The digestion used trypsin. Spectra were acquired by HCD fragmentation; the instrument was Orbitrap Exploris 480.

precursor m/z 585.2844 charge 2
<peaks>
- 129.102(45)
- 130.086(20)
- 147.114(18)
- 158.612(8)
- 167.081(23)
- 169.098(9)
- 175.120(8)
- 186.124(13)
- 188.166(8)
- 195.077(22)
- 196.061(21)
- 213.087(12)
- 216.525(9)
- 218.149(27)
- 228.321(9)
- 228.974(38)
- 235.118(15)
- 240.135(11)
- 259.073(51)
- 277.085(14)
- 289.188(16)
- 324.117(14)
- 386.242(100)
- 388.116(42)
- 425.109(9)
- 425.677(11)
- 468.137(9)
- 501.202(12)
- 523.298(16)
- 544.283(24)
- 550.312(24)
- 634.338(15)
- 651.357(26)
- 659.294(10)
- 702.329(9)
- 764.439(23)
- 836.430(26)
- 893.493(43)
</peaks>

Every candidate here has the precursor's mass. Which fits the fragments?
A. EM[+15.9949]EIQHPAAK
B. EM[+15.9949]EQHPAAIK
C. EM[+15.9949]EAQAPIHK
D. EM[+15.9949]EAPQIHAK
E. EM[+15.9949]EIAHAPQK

Candidate A, EM[+15.9949]EIQHPAAK. The matched b and y ions number 9 for A, 4 for B, 4 for C, 5 for D and 5 for E.

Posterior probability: 0.99
Assignments: 147.114 -> y(1) | 218.149 -> y(2) | 289.188 -> y(3) | 386.242 -> y(4) | 523.298 -> y(5) | 651.357 -> y(6) | 764.439 -> y(7) | 893.493 -> y(8) | 277.085 -> b(2) | 129.102 -> y(1)-H2O | 130.086 -> y(1)-NH3 | 634.338 -> y(6)-NH3 | 213.087 -> b(2)-CH4SO | 259.073 -> b(2)-H2O | 388.116 -> b(3)-H2O | 501.202 -> b(4)-H2O | 169.098 -> int PA | 235.118 -> int HP | 240.135 -> int PAA